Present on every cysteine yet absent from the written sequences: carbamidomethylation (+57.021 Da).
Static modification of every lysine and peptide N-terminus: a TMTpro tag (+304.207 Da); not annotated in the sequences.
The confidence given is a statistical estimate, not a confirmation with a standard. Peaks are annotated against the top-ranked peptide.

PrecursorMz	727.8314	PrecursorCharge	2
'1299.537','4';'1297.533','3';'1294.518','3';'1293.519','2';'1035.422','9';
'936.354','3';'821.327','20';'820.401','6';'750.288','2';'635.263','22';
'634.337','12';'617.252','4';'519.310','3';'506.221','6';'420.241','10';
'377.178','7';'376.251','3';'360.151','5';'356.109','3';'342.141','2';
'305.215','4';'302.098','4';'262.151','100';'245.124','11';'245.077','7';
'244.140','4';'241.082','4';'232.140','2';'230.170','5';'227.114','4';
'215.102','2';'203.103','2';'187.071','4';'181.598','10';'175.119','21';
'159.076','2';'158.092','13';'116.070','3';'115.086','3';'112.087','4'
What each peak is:
m/z 262.151: y2
m/z 635.263: y5
m/z 175.119: y1
m/z 821.327: y7
m/z 158.092: y1-NH3
m/z 634.337: b3
m/z 245.124: y2-NH3
m/z 420.241: b1
m/z 1035.422: y9
m/z 377.178: y3
m/z 245.077: int DE
m/z 820.401: b5
m/z 506.221: y4
m/z 360.151: y3-NH3
m/z 244.140: y2-H2O
m/z 305.215: whole tag
m/z 112.087: immonium R-NH3
m/z 187.071: int DA
m/z 302.098: int DAD
m/z 617.252: y5-H2O
m/z 936.354: y8
m/z 519.310: b2
m/z 215.102: int VD
m/z 750.288: y6
m/z 159.076: int DA-CO
Ranked matches:
1. DVDADEEDSR (almost certain)
Modifications: only the fixed ones | Elemental formula: C51[13C]7H92N14[15N]2O27 | Calculated mass: 1453.6493 Da | Mass error: -0.7 ppm | Explained intensity: 84% | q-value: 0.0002 | Protein: Eukaryotic translation initiation factor 2 subunit 2 (Eif2s2, Q99L45) | Residues: 53-62 | Precursor neutral mass: 1453.648 Da | Order not shown by the fragments: none

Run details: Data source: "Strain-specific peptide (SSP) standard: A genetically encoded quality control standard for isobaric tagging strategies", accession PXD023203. Origin (species): Mus musculus. A TMTpro 16-plex reference sample built from liver proteomes of eight genetically divergent mouse strains serves as a standard to measure reporter-ion interference, using peptides carrying strain-specific missense variants. The same mixed standard was injected in triplicate with three acquisition methods (high-resolution MS2, SPS-MS3, real-time-search MS3), each with and without FAIMS ion mobility. Recorded for this sample: material: liver; mixed channels: liver from 8 mouse strains (129S1/SvImJ, A/J, C57BL/6J, CAST/EiJ, NOD/ShiLtJ, NZO/HlLtJ, PWK/PhJ, WSB/EiJ). Enzyme: trypsin. MS instrument: Orbitrap Eclipse | fragmentation: HCD.